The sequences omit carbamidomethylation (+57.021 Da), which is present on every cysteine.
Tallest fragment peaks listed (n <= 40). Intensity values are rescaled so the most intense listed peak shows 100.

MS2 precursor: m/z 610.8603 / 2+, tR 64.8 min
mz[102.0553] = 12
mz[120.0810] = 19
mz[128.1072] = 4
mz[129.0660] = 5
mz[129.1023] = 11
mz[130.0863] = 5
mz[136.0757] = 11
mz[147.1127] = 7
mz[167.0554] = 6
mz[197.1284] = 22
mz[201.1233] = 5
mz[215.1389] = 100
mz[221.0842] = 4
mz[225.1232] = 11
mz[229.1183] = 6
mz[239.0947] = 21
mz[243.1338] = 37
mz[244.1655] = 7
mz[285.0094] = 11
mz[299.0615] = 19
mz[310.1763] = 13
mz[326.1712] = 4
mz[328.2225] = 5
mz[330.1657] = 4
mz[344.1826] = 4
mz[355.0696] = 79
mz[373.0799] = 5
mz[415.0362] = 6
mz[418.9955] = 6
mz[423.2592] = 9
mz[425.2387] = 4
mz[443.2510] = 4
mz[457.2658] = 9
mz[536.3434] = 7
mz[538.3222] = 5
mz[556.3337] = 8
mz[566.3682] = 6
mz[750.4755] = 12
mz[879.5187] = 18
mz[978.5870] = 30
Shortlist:
1) (+42.01)-SIVETILIYK 99%
Molecular formula: C58H97N11O17 | Theoretical neutral mass: 1219.7064 Da | Precursor mass error: -0.3 ppm | Share of listed intensity explained: 58% | Source protein: Mitogen-activated protein kinase kinase kinase 5 (MAP3K5, Q99683) | Protein's organism: Homo sapiens | Neutral mass: 1219.706 Da | Order not shown by the fragments: S1-I2, T5-I6
What each peak is: a2 at 215.1389, b2 at 243.1338, y8 at 978.5870, y7 at 879.5187, y2 at 310.1763, a1 at 102.0553, y6 at 750.4755, y1-H2O at 129.1023, Imm-Y at 136.0757, b2-H2O at 225.1232, y3 at 423.2592, ETIL internal at 457.2658, y1 at 147.1127, y4 at 536.3434, VE internal at 229.1183, y1-NH3 at 130.0863, VE-CO internal at 201.1233, TIL internal at 328.2225, IVET internal at 443.2510, ETI internal at 344.1826, ETI-H2O internal at 326.1712, VET internal at 330.1657

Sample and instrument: Sample organism: Homo sapiens. Experimental condition: tag: FLAG. The protease here was trypsin. The fragments were produced by HCD.